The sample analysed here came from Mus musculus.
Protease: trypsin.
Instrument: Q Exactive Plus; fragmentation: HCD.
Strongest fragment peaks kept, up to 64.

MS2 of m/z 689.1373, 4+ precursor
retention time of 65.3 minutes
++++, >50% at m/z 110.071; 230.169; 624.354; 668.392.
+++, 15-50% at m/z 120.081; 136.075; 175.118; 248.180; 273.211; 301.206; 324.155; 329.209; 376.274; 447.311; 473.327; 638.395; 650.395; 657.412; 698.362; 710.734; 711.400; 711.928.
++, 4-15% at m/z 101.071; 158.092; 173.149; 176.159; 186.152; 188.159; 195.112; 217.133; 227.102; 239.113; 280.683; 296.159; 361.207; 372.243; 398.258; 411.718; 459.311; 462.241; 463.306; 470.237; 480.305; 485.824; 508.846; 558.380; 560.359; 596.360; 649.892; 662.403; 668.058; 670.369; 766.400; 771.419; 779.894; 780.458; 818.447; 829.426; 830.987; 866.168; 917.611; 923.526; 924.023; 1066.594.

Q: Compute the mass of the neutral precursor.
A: 2752.520 Da = 4 × (m/z − 1.00728).

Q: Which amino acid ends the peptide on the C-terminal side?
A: K, lysine.

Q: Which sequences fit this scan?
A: [TMT6plex]-APPEPPFQTHFC[Carbamidomethyl]VVSK[TMT6plex]PK[TMT6plex] - 0.95

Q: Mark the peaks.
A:
230.169,intact tag
624.354,b4
110.071,imm H
473.327,y2
301.206,b1
376.274,y1
120.081,imm F
711.928,y8++
638.395,y7++
273.211,a1
710.734,y14+++
324.155,internal PPE
459.311,y4++
596.360,a4
508.846,y5++
398.258,b2
195.112,internal PP
470.237,internal PPFQ
239.113,internal TH
227.102,internal PE
780.458,y9++
917.611,y4
558.380,y6++
101.071,imm Q
830.987,y10++

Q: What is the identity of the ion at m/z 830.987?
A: The signal at m/z 830.987 corresponds to y10++, namely the last 10 residues (THFCVVSKPK), charge 2+.

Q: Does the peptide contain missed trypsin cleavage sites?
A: None present.

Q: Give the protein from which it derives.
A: DNA polymerase alpha catalytic subunit (Pola1, P33609), residues 577 to 594.

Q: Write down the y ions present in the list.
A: y1, y2, y4, y5, y6, y7, y8, y9, y10 and y14.